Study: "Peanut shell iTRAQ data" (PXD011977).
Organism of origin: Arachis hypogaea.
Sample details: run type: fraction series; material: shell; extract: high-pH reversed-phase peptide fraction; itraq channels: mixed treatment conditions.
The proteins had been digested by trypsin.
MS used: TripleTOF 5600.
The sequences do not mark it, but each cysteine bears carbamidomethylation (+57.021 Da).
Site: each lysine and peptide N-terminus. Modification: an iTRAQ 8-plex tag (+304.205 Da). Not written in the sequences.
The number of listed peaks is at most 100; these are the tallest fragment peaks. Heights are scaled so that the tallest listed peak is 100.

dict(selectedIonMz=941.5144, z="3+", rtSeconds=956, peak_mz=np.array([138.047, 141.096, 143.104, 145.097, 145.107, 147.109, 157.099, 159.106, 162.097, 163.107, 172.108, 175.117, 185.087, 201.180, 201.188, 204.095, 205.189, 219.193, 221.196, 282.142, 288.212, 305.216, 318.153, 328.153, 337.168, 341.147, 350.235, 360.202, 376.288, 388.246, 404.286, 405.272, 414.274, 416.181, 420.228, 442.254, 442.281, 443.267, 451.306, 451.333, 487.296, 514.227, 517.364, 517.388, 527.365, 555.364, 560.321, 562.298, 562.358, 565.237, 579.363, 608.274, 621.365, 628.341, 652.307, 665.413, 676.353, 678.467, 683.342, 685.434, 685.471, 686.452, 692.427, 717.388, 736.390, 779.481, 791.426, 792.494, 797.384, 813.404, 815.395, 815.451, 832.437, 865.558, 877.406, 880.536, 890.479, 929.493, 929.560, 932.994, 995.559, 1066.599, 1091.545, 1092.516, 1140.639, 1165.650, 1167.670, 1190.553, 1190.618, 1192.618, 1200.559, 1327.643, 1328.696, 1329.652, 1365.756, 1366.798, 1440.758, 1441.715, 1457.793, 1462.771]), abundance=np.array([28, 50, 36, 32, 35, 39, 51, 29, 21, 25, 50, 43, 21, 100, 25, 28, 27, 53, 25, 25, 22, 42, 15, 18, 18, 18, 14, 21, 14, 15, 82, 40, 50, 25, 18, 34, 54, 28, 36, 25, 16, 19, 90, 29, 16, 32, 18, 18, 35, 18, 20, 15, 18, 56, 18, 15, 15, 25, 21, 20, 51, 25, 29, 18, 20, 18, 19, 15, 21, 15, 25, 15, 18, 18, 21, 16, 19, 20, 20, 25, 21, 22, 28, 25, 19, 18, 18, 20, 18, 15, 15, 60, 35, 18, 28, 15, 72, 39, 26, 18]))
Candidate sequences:
  VLPAPTEQTSEPTTADTTVQK (prob. 0.99)
Modified residues: only the fixed ones; Elemental formula: C108[13C]14H204N30[15N]2O43; Theoretical neutral mass: 2821.5170 Da; Precursor error: +1.5 ppm; Matched intensity: 18%; Cleavages seen: 10 of 20; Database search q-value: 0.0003; Protein: Rhodanese domain-containing protein (Ahy_A06g027654, A0A445CPC8); Taxon: Arachis hypogaea; Residues whose order the peaks leave open: P3-Q8, S10-E11, P12-T13, T18-K21
Ion assignments:
ion	m/z
b2	517.36
b1	404.29
b11-NH3	1440.76
y2-NH3	562.36
y10	1365.76
b11	1457.79
y7	1066.60
y6	995.56
y12++	791.43
b8	1140.64
b6-H2O	865.56
y4	779.48
y8	1167.67
y5	880.54
a1	376.29